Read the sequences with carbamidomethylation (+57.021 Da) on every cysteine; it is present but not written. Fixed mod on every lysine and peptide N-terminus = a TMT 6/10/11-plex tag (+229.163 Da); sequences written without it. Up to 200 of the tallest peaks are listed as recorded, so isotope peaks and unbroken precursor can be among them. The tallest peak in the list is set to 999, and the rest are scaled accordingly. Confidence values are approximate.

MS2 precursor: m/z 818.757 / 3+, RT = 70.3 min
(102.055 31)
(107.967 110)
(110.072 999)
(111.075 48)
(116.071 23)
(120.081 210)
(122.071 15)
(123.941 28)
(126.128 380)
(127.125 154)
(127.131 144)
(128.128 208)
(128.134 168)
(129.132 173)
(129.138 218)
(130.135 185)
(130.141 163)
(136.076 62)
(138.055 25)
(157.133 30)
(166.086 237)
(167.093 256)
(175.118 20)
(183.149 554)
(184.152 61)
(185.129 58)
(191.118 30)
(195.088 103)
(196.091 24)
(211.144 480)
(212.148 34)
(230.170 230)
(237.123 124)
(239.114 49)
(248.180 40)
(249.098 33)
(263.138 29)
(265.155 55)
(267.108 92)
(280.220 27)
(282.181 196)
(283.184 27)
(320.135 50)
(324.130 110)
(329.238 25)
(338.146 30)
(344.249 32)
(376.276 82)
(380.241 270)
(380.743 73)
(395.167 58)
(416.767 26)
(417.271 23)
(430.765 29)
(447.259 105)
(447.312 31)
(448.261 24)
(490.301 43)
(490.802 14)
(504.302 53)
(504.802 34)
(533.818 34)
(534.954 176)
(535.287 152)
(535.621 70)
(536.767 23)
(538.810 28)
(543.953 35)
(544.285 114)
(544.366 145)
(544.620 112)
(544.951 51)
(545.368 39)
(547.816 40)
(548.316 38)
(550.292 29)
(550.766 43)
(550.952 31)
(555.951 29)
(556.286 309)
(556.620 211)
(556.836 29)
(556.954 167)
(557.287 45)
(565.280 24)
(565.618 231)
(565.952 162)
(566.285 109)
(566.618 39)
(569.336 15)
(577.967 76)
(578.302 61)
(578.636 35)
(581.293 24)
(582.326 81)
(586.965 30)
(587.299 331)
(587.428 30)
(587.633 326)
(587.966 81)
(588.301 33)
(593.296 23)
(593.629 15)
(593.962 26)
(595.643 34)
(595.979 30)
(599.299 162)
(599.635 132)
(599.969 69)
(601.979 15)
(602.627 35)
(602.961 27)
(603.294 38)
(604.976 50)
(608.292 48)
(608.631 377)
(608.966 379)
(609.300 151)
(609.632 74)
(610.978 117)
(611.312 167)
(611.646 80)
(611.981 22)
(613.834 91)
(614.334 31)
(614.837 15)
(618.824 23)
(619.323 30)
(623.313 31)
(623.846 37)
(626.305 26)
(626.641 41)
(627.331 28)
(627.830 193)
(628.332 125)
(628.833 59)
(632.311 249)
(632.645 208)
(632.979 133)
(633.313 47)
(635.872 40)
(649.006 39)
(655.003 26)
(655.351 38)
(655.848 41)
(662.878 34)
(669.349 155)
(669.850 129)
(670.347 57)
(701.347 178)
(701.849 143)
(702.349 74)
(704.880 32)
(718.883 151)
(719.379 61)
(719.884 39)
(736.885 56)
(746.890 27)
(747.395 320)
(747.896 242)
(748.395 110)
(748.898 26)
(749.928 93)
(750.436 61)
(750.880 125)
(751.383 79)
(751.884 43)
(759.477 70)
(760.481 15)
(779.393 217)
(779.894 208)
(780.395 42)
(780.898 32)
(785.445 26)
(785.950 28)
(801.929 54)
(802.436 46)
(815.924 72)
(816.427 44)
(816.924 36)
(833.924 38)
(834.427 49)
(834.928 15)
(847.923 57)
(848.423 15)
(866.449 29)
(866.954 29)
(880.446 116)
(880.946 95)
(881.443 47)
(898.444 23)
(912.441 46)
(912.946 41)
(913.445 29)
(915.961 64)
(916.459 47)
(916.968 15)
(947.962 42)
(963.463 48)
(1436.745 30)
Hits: {"KGDTFSCM[Oxidation]VGHEALPLAF": "almost certain"}
Modified residues: oxidation on M8 | Molecular formula: C104[13C]8H174N24[15N]2O31S2 | Calculated monoisotopic mass: 2453.2489 Da | Explained intensity: 36% | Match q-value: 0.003 | Protein's organism: Homo sapiens | Neutral mass: 2453.249 Da | Cleavage: one end was not made by the enzyme | Order not fixed by the main ion series: G2-D3, P15-L16
What each peak is:
166.086 → y1
237.123 → y2
447.259 → y4
587.428 → b1
759.477 → b3
380.241 → b3^2
430.765 → b4^2
504.302 → b5^2
547.816 → b6^2
627.830 → b7^2
701.347 → b8^2
750.880 → b9^2
779.393 → b10^2
847.923 → b11^2
912.441 → b12^2
947.962 → b13^2
538.810 → b6-H2O^2
618.824 → b7-H2O^2
619.323 → b7-NH3^2
282.181 → internal-ALP
320.135 → internal-HEA-H2O
324.130 → internal-GHE
338.146 → internal-HEA
395.167 → internal-GHEA
102.055 → imm. E
110.072 → imm. H
120.081 → imm. F
230.170 → whole tag
126.128 → tag reporter
127.125 → tag reporter
127.131 → tag reporter
128.128 → tag reporter
128.134 → tag reporter
129.132 → tag reporter
129.138 → tag reporter
130.135 → tag reporter
130.141 → tag reporter
111.075 → imm. H 13C
283.184 → internal-ALP 13C
380.743 → b3^2 13C
448.261 → y4 13C
504.802 → b5^2 13C
548.316 → b6^2 13C
628.332 → b7^2 13C
628.833 → b7^2 13C2
701.849 → b8^2 13C
702.349 → b8^2 13C2
751.383 → b9^2 13C
751.884 → b9^2 13C2
760.481 → b3 13C
779.894 → b10^2 13C
780.395 → b10^2 13C2
780.898 → b10^2 13C3
848.423 → b11^2 13C
912.946 → b12^2 13C
913.445 → b12^2 13C2

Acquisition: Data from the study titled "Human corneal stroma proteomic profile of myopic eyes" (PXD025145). Species of origin: Homo sapiens. Sample conditions: run type: fraction series; material: corneal stroma tissue (surgical lenticule); clinical group: myopia; tmt channels: low myopia (3 pools) and high myopia (3 pools); fraction: fraction 11. Digested with trypsin. Note that the data were acquired on Q Exactive with HCD fragmentation.